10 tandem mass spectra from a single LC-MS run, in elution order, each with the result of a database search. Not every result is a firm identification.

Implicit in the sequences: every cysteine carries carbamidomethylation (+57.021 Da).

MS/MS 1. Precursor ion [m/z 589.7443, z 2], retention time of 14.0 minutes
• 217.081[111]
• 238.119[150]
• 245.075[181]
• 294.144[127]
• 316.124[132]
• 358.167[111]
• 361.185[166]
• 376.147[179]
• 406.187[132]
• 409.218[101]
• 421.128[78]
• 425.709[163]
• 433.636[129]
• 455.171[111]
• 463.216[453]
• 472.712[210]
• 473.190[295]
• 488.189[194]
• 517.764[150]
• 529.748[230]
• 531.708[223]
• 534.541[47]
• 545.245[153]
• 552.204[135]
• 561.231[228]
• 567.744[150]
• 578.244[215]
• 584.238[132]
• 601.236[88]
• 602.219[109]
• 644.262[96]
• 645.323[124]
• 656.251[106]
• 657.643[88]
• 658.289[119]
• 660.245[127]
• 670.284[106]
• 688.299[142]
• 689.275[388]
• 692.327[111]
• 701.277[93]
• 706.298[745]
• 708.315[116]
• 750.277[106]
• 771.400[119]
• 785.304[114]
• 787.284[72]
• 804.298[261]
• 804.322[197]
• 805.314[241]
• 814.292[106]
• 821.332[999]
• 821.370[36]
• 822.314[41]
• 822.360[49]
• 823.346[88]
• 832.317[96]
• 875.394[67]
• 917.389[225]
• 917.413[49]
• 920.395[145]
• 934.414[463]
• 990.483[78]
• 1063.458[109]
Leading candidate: no confident match
Observed mass: 1177.474 Da

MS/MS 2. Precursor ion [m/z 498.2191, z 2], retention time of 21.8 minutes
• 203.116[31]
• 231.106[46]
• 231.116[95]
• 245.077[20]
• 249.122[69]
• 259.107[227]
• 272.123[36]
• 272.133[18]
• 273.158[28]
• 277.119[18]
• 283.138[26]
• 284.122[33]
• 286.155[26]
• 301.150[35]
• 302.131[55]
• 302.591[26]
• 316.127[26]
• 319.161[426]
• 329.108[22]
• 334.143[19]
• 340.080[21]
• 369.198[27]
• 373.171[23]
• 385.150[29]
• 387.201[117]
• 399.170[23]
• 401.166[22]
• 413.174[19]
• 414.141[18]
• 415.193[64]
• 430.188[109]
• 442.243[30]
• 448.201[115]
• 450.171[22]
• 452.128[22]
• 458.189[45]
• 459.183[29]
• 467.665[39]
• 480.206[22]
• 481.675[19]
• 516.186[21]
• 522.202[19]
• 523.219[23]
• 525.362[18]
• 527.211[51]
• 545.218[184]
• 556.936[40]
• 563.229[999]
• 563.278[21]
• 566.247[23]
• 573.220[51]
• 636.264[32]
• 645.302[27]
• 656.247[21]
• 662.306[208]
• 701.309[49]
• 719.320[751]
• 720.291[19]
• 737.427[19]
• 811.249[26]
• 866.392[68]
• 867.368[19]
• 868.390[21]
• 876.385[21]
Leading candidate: none found
Observed mass: 994.424 Da

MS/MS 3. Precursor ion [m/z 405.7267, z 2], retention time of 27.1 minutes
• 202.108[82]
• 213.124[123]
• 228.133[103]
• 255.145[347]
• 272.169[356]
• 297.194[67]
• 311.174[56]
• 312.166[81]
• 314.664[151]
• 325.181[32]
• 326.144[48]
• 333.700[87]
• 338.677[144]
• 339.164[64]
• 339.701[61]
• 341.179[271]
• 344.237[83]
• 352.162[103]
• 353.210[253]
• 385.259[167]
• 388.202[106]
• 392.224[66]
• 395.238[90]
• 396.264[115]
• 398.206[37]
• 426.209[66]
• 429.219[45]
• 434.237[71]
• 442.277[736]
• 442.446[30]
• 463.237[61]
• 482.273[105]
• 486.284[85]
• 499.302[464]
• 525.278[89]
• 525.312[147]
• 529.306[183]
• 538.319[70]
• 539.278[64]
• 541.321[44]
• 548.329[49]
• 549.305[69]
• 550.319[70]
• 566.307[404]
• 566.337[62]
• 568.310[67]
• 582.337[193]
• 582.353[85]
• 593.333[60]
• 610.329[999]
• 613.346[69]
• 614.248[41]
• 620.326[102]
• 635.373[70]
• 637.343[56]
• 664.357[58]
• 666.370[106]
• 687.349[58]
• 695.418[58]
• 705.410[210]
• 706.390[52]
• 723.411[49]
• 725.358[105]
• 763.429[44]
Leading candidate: unassigned
Observed mass: 809.439 Da

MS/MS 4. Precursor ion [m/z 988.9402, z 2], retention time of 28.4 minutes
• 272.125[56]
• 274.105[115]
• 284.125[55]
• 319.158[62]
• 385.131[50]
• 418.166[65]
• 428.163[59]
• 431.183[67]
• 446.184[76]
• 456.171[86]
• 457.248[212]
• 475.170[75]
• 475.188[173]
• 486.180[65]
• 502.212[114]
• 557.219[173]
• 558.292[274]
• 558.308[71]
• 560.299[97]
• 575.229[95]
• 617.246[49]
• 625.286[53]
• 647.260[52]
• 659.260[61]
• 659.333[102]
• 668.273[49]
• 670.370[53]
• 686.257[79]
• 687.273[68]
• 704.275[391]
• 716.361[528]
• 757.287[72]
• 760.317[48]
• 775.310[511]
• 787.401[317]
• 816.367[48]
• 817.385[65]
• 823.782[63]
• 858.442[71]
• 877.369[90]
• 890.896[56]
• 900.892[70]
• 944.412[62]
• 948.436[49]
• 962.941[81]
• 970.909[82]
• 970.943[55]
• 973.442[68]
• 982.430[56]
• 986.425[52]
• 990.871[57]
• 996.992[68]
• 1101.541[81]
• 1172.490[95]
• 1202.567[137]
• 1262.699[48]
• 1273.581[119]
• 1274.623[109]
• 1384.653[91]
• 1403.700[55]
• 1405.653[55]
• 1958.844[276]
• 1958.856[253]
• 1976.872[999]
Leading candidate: unassigned
Observed mass: 1975.866 Da

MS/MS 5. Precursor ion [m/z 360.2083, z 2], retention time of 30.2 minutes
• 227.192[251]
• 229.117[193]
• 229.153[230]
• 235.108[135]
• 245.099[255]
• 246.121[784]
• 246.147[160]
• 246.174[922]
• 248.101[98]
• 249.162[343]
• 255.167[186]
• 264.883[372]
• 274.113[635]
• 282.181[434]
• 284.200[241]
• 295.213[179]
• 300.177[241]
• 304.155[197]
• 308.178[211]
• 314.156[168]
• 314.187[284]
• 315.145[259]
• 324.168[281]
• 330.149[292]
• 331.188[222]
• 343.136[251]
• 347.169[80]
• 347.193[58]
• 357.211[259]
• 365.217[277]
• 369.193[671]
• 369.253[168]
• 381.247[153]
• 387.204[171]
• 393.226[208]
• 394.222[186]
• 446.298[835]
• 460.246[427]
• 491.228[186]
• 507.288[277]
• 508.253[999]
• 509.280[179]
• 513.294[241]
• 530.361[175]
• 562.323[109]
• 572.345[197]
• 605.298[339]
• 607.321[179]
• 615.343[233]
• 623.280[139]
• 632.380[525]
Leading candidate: unidentified
Observed mass: 718.402 Da

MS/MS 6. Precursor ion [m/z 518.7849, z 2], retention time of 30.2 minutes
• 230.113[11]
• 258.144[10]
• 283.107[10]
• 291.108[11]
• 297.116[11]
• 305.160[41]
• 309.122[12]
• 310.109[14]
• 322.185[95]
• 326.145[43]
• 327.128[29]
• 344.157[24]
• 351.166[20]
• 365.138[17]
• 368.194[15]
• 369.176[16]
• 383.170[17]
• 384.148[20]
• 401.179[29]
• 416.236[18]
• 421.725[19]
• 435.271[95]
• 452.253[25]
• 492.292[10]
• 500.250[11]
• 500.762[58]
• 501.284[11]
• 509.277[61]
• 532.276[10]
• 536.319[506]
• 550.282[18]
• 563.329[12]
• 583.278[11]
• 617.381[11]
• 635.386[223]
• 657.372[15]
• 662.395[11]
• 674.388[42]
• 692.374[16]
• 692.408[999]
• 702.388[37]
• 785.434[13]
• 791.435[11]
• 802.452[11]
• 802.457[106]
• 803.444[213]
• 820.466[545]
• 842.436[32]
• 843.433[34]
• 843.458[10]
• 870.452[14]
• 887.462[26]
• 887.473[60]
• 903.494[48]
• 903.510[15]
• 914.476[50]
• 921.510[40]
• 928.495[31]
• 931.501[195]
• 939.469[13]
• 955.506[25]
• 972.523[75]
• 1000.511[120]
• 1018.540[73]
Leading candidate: no peptide assigned
Observed mass: 1035.555 Da
A peptide near this m/z would explain some peaks: NTQGVTIFR (2+), giving 322.185 [y2] | 344.157 [b3] | 401.179 [b4] | 435.271 [y3] | 500.250 [b5] | 536.319 [y4] | 635.386 [y5] | 692.408 [y6] | 820.466 [y7] | 921.510 [y8]

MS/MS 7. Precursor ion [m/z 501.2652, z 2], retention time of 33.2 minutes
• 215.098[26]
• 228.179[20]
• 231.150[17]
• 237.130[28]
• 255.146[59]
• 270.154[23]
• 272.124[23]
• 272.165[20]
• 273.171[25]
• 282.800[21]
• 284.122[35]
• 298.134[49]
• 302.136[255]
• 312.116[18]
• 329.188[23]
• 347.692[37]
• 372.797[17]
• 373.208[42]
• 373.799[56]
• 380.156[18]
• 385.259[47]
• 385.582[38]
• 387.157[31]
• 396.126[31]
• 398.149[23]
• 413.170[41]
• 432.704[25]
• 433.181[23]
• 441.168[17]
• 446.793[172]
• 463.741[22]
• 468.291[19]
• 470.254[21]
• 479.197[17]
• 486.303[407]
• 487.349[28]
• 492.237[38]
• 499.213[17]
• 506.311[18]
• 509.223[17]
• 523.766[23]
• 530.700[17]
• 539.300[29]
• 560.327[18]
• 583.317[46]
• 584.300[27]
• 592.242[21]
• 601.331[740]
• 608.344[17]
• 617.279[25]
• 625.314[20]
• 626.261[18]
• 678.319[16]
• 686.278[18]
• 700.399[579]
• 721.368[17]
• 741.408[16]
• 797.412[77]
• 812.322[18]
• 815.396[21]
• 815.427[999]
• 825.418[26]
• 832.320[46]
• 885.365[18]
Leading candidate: no confident match
Observed mass: 1000.516 Da

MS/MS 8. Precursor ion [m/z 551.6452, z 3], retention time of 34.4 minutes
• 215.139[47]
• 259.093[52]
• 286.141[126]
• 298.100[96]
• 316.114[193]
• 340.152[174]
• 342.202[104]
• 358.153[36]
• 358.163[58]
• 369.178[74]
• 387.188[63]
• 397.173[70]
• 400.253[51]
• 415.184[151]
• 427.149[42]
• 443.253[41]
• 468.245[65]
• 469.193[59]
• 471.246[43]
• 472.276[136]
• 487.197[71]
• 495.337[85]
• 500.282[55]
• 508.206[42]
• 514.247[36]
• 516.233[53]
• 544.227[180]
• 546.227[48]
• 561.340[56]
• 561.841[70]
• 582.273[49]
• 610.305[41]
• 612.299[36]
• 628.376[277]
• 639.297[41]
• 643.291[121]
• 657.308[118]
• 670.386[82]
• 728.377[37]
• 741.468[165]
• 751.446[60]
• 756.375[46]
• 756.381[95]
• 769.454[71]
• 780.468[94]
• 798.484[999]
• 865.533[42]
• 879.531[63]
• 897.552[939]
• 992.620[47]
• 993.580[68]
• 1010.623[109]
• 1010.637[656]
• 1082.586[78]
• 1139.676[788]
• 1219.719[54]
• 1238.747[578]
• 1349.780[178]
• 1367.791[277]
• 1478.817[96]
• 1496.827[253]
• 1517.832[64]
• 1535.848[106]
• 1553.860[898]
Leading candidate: no confident match
Observed mass: 1651.914 Da
A peptide near this m/z would explain some peaks: VGEEVEIVGIRPVQK (3+), giving 286.141 [b3] | 415.184 [b4] | 514.247 [b5] | 643.291 [b6] | 756.375 [b7]

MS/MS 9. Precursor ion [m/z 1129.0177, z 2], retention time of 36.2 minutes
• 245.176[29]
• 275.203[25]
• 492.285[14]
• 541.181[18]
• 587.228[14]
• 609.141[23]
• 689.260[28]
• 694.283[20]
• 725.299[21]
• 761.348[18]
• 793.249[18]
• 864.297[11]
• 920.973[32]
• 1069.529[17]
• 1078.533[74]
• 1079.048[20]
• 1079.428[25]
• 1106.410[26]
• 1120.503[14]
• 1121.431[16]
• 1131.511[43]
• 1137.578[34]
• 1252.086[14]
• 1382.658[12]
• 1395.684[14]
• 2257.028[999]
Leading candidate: unknown
Observed mass: 2256.021 Da

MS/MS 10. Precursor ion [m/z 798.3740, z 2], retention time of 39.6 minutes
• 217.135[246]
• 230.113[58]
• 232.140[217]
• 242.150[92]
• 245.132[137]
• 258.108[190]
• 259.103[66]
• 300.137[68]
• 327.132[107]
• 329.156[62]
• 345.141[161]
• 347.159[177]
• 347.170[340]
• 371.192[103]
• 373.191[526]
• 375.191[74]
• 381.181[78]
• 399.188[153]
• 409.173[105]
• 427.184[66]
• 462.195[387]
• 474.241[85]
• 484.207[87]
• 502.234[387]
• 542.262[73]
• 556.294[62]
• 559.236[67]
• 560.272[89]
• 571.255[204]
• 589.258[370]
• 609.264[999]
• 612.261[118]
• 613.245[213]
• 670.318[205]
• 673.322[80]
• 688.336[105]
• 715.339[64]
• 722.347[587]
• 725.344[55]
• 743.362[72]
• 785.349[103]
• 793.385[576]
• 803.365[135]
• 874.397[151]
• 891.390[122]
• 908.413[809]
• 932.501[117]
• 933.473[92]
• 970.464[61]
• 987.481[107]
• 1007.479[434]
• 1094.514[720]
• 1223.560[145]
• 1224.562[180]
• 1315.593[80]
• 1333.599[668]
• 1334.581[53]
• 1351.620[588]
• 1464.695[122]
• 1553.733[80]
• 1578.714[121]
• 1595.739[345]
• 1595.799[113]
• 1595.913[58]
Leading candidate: no reliable match
Observed mass: 1594.733 Da
A peptide near this m/z would explain some peaks: MLQESVDALFDNGR (2+), giving 232.140 [y2] | 245.132 [b2] | 373.191 [b3] | 502.234 [b4] | 688.336 [b6] | 803.365 [b7] | 874.397 [b8] | 987.481 [b9]

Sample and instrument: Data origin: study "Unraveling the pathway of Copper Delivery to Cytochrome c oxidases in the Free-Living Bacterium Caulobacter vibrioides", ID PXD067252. Source organism: Caulobacter vibrioides NA1000. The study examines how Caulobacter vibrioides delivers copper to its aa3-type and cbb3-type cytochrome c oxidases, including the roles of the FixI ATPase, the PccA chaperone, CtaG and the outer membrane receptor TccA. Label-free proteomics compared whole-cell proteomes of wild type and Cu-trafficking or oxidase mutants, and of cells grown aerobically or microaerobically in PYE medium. Sample details: strain: NA1000; material: whole cells. The protease here was trypsin. The peptides were measured on timsTOF Pro.